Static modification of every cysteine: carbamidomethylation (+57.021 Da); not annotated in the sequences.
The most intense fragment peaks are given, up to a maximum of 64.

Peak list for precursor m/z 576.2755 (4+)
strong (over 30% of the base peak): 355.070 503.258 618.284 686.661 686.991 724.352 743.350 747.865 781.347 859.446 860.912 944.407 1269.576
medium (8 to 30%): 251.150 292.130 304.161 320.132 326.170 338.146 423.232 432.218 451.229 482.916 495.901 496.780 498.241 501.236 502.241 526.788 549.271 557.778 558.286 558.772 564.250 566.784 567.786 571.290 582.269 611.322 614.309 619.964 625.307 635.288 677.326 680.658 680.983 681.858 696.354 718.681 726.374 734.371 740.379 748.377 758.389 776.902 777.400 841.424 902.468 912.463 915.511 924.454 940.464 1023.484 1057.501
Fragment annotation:
304.161 y2
320.132 internal EAH-H2O
326.170 internal PDL
338.146 internal EAH
432.218 y3
451.229 internal LEAH
503.258 y4
582.269 b5
618.284 y5
619.964 y15+++
635.288 y10++
686.661 y17+++
686.991 y17+++ iso1
724.352 y18+++
747.865 y12++
781.347 y6
860.912 y14++
944.407 y7
1057.501 y8
1269.576 y10
Best hit: MLEAHPEPKPDLYYDAQER, 99%
Mods: none; Molecular formula: C102H152N26O33S; Monoisotopic mass: 2301.0736 Da; Intensity explained: 51%; Bonds covered: 13 of 18; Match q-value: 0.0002; Species: Myxococcus xanthus; Observed mass: 2301.073 Da; Peptide ends: one end was not made by the enzyme; Order not shown by the fragments: E3-A4, P6-E7, P8-K9, P10-D11, E18-R19

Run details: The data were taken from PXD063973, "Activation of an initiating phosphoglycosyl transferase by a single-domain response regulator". Species: Myxococcus xanthus DK 1622. Sample details: strain: DK1622 background; material: cells. The protease here was trypsin. For these measurements the instrument was Orbitrap Exploris 480 and fragmentation was done by HCD.